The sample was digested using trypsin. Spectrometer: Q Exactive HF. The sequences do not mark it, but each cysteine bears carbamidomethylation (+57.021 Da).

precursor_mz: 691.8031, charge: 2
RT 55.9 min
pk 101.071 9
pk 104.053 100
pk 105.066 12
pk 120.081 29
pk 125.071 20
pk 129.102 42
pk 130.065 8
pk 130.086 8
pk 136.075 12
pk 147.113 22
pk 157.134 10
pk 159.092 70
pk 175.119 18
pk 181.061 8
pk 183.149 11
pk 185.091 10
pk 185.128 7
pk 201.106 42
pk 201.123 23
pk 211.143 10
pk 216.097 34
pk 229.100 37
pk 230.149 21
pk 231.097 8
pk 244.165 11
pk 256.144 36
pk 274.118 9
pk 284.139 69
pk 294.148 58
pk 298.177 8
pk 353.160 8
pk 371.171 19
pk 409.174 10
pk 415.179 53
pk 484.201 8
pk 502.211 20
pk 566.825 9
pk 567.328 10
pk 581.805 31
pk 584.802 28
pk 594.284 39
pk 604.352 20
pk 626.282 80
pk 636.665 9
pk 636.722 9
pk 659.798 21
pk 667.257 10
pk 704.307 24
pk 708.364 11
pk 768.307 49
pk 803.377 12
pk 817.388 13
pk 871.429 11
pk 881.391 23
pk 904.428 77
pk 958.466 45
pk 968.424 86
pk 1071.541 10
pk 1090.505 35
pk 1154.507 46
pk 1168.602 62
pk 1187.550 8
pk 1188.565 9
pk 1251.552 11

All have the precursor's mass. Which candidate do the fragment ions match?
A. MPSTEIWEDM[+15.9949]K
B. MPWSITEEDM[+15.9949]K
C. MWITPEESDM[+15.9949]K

B
Matched b and y ions: 7 for A, 13 for B and 5 for C.

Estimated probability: 99%
Fragment annotation: 104.05 [M immonium], 129.10 [y(1)-18], 130.09 [y(1)-17], 147.11 [y(1)], 159.09 [W immonium], 201.11 [a(2)], 201.12 [int(SI)], 229.10 [b(2)], 230.15 [y(2)-64], 231.10 [int(TE)], 256.14 [int(PW-28)], 274.12 [int(WS)], 284.14 [int(PW)], 294.15 [y(2)], 353.16 [int(PWS-18)], 371.17 [int(PWS)], 409.17 [y(3)], 415.18 [b(3)], 484.20 [b(4)-18], 502.21 [b(4)], 594.28 [y(10)-64(2+)], 626.28 [y(10)(2+)], 659.80 [precursor-64(2+)], 667.26 [y(5)], 704.31 [y(6)-64], 768.31 [y(6)], 817.39 [y(7)-64], 881.39 [y(7)], 904.43 [y(8)-64], 968.42 [y(8)], 1090.51 [y(9)-64], 1154.51 [y(9)], 1187.55 [y(10)-64], 1251.55 [y(10)]
Probable second peptide in the scan: SQPLSYYEAAVR/2 at m/z 692.35, with 175.12 [y(1)], 216.10 [b(2)], 708.36 [y(6)], 871.43 [y(7)], 958.47 [y(8)], 1071.54 [y(9)], 1168.60 [y(10)]